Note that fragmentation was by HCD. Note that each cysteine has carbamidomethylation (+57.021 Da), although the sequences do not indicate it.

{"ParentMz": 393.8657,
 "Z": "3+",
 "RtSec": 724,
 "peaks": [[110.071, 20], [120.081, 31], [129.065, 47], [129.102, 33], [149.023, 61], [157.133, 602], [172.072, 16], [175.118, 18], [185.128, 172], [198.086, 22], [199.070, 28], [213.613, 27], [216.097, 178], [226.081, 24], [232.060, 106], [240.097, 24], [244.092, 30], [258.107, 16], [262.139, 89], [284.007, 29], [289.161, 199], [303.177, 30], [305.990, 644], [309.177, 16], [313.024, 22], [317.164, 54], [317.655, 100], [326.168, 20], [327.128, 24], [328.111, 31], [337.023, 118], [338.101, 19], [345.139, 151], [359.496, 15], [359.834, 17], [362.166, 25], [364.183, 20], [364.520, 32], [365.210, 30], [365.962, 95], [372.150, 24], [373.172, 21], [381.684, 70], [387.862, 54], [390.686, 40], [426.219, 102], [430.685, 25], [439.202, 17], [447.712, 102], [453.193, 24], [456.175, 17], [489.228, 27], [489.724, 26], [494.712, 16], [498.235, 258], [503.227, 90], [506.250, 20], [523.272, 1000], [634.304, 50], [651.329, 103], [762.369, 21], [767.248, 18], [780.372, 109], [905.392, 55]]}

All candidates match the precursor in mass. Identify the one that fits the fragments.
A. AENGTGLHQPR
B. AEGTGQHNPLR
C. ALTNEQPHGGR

Select C (ALTNEQPHGGR). Matched b and y ions stand at 4 for A, 2 for B and 13 for C.

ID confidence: very high
Identified fragments: immonium H 110.071, a2 157.133, y1 175.118, b2 185.128, TN-H2O internal 198.086, y4++ 213.613, TN internal 216.097, NE-H2O internal 226.081, EQ-H2O internal 240.097, NE internal 244.092, EQ internal 258.107, y5++ 262.139, y3 289.161, y6-NH3++ 317.655, y6++ 326.168, TNE-H2O internal 327.128, TNE internal 345.139, NEQ internal 372.150, y7-H2O++ 381.684, parent-H2O+++ 387.862, y7++ 390.686, y4 426.219, y8-NH3++ 439.202, y8++ 447.712, y9-H2O++ 489.228, y9-NH3++ 489.724, y9++ 498.235, y5-NH3 506.250, y5 523.272, y6-NH3 634.304, y6 651.329, y7-H2O 762.369, y7 780.372